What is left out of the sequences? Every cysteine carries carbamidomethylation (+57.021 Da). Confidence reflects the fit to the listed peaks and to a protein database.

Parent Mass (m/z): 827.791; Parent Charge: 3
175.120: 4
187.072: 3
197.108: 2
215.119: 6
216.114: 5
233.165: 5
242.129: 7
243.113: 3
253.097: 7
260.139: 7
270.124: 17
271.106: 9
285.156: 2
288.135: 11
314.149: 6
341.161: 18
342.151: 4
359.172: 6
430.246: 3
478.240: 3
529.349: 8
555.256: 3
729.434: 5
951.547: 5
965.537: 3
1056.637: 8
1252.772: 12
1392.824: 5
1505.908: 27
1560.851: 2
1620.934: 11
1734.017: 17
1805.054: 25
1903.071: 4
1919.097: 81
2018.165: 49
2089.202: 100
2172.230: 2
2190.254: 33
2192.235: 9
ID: AAALIDGALERSGVYHKAEAVIAR
Confidence: weak
Measured neutral mass: 2480.351 Da
Marked peaks: {"175.120": "y1", "529.349": "y5", "729.434": "y7"}

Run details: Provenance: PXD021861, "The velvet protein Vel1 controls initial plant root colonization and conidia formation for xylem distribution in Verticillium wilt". Organism: Verticillium dahliae JR2. Conditions of this sample: strain: JR2; material: mycelium; medium: potato dextrose medium; time: 72 h growth; extract: GFP-Trap affinity pull-down. Digestion enzyme: trypsin. Analysis was carried out on Q Exactive HF. The software merged each recognised isotope cluster into one peak at charge 1.